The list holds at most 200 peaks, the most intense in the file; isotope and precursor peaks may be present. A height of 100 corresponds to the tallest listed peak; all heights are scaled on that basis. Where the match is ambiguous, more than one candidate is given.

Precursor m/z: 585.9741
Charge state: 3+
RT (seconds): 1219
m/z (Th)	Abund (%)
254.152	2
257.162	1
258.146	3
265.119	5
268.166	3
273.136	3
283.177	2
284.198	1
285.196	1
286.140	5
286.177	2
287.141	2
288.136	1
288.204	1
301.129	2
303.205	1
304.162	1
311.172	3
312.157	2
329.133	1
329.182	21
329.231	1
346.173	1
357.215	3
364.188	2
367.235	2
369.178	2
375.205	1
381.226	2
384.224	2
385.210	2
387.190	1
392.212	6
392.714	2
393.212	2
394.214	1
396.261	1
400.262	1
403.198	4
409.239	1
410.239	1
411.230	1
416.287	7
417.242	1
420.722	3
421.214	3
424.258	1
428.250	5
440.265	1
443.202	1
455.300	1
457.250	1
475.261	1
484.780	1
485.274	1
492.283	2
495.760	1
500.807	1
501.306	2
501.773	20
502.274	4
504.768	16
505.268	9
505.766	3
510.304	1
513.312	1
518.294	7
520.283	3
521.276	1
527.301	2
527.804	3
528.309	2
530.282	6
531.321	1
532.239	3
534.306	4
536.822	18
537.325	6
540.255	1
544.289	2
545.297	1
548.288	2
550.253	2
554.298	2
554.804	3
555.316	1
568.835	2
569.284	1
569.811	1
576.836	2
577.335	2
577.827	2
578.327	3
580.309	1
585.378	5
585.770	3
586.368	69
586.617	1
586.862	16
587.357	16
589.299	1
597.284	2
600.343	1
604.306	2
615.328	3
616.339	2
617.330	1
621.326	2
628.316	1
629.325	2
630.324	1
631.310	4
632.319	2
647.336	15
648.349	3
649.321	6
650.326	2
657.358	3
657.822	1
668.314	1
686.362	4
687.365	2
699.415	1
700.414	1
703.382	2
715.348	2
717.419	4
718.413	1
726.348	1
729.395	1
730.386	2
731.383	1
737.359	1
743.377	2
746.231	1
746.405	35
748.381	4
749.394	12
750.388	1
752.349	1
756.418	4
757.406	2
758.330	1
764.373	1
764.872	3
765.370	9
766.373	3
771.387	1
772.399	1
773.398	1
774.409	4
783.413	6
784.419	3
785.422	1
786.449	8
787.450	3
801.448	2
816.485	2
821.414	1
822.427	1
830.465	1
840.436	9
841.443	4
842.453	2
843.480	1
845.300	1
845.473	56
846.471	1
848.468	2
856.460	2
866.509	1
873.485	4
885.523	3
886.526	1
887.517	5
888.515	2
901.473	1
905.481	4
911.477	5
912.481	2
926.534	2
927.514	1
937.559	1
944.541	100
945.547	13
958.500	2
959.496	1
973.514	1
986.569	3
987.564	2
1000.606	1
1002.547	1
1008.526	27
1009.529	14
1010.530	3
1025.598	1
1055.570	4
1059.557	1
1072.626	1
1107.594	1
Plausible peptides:
1. VEGVTYVPAGPAAYHPK (confidence 0.99)
PTMs: none; Calculated mass: 1754.8992 Da; Explained intensity: 20%; Backbone bonds with an ion: 11 of 16; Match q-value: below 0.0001; Protein match: Phenylalanine--tRNA ligase beta subunit (pheT, Q1D6D9); Protein positions: 648-664; Organism: Myxococcus xanthus; Neutral mass: 1754.900 Da
What each peak is: y3 at 381.226, y4 at 544.289, y5 at 615.328, y6 at 686.362, y7 at 783.413, y7²⁺ at 392.212, y8 at 840.436, y8²⁺ at 420.722, y9 at 911.477, y10 at 1008.526, y10²⁺ at 504.768, y11 at 1107.594, y11²⁺ at 554.298, b3 at 286.140, b4 at 385.210, b6 at 649.321, b7 at 748.381, b6-H2O at 631.310, b7-H2O at 730.386, a3 at 258.146, a4 at 357.215, a6 at 621.326, b3 iso1 at 287.141, y7²⁺ iso1 at 392.714, y7²⁺ iso2 at 393.212, y10²⁺ iso1 at 505.268, y10²⁺ iso2 at 505.766, y4 iso1 at 545.297, y11²⁺ iso1 at 554.804, b6-H2O iso1 at 632.319, b6 iso1 at 650.326, y6 iso1 at 687.365, y7 iso1 at 784.419, y7 iso2 at 785.422, y8 iso1 at 841.443, y8 iso2 at 842.453, y9 iso1 at 912.481, y10 iso1 at 1009.529, y10 iso2 at 1010.530
Another precursor seems to contribute: VKGGLSVDIGVK (2+, m/z 586.35): y3 at 303.205, y4 at 416.287, b5 at 455.300, y7 at 717.419, y9 at 887.517, b10 at 926.534, y10 at 944.541, b11 at 1025.598

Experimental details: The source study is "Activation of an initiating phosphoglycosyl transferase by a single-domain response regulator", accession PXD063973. The biological material was derived from Myxococcus xanthus DK 1622. Sample conditions: strain: DK1622 background; material: cells. Proteolytic enzyme: trypsin. The measurements used Orbitrap Exploris 480 as the mass spectrometer and HCD for fragmentation.